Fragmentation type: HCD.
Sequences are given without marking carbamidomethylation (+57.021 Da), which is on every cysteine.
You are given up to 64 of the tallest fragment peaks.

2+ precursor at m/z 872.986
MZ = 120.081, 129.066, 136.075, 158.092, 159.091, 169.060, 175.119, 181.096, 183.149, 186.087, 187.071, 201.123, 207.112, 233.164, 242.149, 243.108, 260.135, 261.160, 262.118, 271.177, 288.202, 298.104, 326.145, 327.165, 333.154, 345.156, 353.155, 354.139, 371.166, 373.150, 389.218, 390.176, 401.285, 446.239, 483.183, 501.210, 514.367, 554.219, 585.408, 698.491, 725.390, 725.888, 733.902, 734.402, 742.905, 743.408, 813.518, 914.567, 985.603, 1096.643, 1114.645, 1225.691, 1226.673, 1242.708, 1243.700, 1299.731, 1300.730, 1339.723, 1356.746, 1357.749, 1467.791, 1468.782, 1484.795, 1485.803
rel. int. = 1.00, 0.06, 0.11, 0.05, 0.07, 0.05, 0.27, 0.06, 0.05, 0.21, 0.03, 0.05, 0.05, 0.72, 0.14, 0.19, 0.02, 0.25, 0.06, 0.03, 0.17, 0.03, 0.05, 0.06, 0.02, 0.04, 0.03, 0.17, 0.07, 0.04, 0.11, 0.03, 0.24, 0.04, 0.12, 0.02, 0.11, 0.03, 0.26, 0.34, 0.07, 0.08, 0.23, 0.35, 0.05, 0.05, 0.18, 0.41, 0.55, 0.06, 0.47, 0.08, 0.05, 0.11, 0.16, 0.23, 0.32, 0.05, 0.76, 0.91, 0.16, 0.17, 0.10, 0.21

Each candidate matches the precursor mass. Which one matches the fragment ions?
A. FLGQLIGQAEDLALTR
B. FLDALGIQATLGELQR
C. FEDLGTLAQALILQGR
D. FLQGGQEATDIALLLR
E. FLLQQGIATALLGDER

Candidate D.

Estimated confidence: very strong
Annotated peaks:
120.08  imm(F)
1357.75  y13+i
1356.75  y13
233.16  a2
985.60  y9
1114.65  y10
914.57  y8
734.40  y14-H2O(2+)+i
698.49  y6
1300.73  y12+i
175.12  y1
585.41  y5
261.16  b2
401.29  y3
733.90  y14-H2O(2+)
1299.73  y12
186.09  internal-QG
243.11  internal-QGG
813.52  y7
288.20  y2
1243.70  y11+i
242.15  internal-LQ
514.37  y4
1242.71  y11
389.22  b3
1484.80  y14
371.17  internal-QGGQ
1096.64  y10-H2O
158.09  y1-NH3
1339.72  y13-NH3
743.41  y14(2+)+i
742.91  y14(2+)
446.24  b4
271.18  y2-NH3